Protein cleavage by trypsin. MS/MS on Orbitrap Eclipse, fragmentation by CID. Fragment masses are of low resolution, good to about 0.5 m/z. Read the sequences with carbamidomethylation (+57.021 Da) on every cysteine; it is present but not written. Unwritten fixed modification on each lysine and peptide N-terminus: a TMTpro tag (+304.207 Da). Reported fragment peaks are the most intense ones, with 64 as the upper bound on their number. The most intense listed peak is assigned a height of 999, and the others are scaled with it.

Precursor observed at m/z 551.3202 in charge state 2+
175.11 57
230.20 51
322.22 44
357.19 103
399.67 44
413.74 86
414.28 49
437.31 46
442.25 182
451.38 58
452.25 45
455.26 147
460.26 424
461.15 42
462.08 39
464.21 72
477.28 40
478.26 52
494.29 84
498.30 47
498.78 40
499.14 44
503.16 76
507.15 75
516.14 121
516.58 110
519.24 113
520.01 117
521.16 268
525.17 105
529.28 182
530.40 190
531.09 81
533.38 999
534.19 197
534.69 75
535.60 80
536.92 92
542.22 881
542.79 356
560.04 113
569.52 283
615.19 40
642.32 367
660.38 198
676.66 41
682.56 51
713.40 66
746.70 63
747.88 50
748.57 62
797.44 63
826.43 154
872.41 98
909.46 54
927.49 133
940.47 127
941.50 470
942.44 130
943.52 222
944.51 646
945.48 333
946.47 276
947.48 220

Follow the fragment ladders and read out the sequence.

Neutral mass 1100.626 Da (precursor m/z 551.3202, 2+).

y series | from C-terminus | start H2O + H+ (19.018):
y1 175.11: +156.09 = R
y? 460.26: +285.15 = a gap (could be E + R, or V + W, in either order)
y? 660.38: +200.12 = a gap (could be A + E, or L/I + S, or T + V, in either order)
Difference between MH+ and the last y ion: 441.25 = H with the terminal +304.21

The b ions, taken from the N-terminus, build up from a proton (1.007):
b1 442.25: +441.24 = H with the terminal +304.21
b3 642.32: +200.07 = a gap (could be A + E, or L/I + S, or T + V, in either order)
b4 713.40: +71.08 = A
b5 826.43: +113.03 = L/I
b6 927.49: +101.06 = T
End of the b ladder to MH+ - H2O: 156.13 = R

Sequence with mass gaps: H(200.07 Da)ALTR. L is written for L/I.

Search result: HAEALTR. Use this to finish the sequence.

200.07 = AE (calculated 200.080)
The whole peptide comes to 1100.626 Da, against 1100.626 measured.

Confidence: fairly confident, 85%
Marked peaks: [(175.11, "y1"), (460.26, "y4"), (660.38, "y6"), (442.25, "b1"), (642.32, "b3"), (713.40, "b4"), (357.19, "b4++"), (826.43, "b5"), (413.74, "b5++"), (927.49, "b6"), (909.46, "b6-H2O"), (414.28, "a1"), (542.22, "precursor-H2O++"), (461.15, "y4 13C")]